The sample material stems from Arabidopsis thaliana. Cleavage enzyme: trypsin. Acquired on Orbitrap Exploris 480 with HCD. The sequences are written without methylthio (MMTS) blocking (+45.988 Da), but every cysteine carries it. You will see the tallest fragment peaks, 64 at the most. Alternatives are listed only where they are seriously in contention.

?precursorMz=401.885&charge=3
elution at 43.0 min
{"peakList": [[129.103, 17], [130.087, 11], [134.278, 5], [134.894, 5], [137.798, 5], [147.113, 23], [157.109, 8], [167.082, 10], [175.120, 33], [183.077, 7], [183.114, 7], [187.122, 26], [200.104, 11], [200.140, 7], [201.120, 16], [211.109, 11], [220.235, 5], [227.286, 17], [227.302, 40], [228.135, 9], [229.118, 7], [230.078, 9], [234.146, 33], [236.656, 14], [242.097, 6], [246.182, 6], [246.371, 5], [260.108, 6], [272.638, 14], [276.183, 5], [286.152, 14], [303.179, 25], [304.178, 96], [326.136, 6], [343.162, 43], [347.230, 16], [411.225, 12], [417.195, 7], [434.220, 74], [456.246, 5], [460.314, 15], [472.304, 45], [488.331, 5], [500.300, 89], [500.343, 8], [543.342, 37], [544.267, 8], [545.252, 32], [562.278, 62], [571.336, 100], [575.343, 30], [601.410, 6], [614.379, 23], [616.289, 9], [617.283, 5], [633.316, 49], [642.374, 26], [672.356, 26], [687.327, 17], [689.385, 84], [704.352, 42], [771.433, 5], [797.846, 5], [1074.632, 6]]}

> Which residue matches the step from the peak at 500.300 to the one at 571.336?
The residue mass of alanine (A) is 71.037, which matches the gap of 71.036.

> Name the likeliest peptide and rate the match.
RFPVAAQMQR
P(correct): 99%

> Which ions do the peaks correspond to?
175.120: y1 +R; 303.179: y2 +Q; 434.220: y3 +M; 562.278: y4 +Q; 633.316: y5 +A; 704.352: y6 +A; 304.178: b2 +RF; 201.120: b3^2 +P; 500.300: b4 +V; 571.336: b5 +A; 642.374: b6 +A; 157.109: y1-H2O; 286.152: y2-NH3; 417.195: y3-NH3; 544.267: y4-H2O; 545.252: y4-NH3; 616.289: y5-NH3; 687.327: y6-NH3; 276.183: a2; 472.304: a4; 543.342: a5; 614.379: a6; 200.104: internal AQ; 260.108: internal QM

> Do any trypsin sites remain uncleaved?
Count: 1. Location: after R1.

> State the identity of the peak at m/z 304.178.
m/z 304.178 corresponds to b2, i.e. the first 2 residues (RF), charge 1+.

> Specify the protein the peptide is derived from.
Uncharacterized protein AT4g33940 (F17I5.130, O81762), residues 604 to 613; it is shared, with other genes numbering 4.

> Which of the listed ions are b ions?
b2, b3, b4, b5 and b6.